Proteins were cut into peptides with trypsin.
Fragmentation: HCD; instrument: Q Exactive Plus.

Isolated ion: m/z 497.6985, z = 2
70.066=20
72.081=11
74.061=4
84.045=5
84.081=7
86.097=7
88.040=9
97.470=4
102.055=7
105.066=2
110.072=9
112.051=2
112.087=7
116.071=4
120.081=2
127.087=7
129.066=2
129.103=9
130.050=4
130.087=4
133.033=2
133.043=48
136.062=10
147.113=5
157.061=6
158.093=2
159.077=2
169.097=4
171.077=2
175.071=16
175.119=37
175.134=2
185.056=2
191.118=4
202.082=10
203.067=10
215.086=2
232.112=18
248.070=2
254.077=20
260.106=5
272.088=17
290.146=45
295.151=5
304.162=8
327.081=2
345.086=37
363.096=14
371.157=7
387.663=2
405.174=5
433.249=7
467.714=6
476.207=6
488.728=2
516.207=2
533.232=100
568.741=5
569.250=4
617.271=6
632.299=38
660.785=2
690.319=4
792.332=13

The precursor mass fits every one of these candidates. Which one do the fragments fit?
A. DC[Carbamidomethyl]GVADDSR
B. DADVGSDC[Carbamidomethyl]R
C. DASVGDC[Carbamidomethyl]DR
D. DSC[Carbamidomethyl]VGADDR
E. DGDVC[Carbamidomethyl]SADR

D, sequence DSC[Carbamidomethyl]VGADDR.

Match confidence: 99%
Fragment ions: {"175.119": "y1", "290.146": "y2", "405.174": "y3", "476.207": "y4", "533.232": "y5", "632.299": "y6", "792.332": "y7", "203.067": "b2", "363.096": "b3", "158.093": "y1-NH3", "516.207": "y5-NH3", "387.663": "y7-H2O^2+", "185.056": "b2-H2O", "345.086": "b3-H2O", "88.040": "a1", "175.071": "a2", "129.066": "int(GA)", "232.112": "int(C[Carbamidomethyl]V-CO)", "248.070": "int(SC[Carbamidomethyl])", "260.106": "int(C[Carbamidomethyl]V)", "72.081": "imm(V)", "112.087": "imm(R-NH3)", "133.043": "imm(C(cam))"}